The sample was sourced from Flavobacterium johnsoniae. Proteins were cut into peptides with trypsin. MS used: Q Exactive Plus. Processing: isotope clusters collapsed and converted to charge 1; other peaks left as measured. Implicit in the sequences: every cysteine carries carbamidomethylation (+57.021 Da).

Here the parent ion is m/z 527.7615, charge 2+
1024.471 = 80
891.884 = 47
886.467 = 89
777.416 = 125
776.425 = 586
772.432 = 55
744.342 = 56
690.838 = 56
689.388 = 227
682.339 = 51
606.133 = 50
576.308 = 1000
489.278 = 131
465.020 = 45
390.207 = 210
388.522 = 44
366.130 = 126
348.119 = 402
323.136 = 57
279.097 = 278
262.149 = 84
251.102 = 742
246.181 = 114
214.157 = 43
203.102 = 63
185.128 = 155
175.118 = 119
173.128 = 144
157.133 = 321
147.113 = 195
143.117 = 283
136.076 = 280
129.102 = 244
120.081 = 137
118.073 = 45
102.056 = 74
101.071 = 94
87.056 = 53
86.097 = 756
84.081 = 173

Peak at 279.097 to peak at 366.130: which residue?
The gap amounts to 87.033; the matching residue is serine (S) at residue mass 87.032.

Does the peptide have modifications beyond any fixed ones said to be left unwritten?
No reportable modification.

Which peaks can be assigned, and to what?
y1 +R 175.118 | y4 +ASG 390.207 | y5 +V 489.278 | y6 +S 576.308 | y7 +I 689.388 | y8 +S 776.425 | b2 +DY 279.097 | b3 +S 366.130 | b3-H2O 348.119 | a2 251.102 | imm L/I 86.097 | imm Y 136.076

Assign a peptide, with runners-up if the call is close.
DYSISVASGR (confident)

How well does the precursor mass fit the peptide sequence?
By calculation the m/z is 527.7618, which means an error of -0.6 ppm.

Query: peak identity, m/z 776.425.
Ion: y8. m/z: 776.425. Corresponds to the last 8 residues (SISVASGR), charge 1+.

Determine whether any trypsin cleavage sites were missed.
None were missed.

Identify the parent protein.
SprB (sprB, A1E5U5), residues 3677 to 3686.